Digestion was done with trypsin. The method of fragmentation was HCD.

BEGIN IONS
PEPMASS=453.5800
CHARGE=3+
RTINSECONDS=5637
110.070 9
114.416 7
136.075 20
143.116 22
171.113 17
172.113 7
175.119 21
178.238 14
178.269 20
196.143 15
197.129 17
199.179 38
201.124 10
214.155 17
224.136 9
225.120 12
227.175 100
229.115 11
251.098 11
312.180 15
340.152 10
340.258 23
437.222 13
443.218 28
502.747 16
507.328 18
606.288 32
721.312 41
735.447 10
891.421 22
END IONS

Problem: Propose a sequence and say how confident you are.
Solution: QLLLGLDYMHR
Est. probability: 0.99
Runners-up: -

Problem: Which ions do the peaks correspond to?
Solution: 110.070 Imm-H | 136.075 Imm-Y | 171.113 int(LG) | 175.119 y1+ | 214.155 a2+ | 224.136 b2-H2O+ | 225.120 b2-NH3+ | 227.175 int(LL) | 312.180 y2+ | 443.218 y3+ | 502.747 y8++ | 507.328 b5-H2O+ | 606.288 y4+ | 721.312 y5+ | 735.447 b7-H2O+ | 891.421 y7+

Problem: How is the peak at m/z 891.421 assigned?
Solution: Ion: y7+. m/z: 891.421. Corresponds to the last 7 residues (GLDYMHR), charge 1+.

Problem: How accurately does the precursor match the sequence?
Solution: The calculated m/z is 453.5798, so the error is +0.4 ppm.

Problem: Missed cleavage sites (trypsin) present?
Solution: None.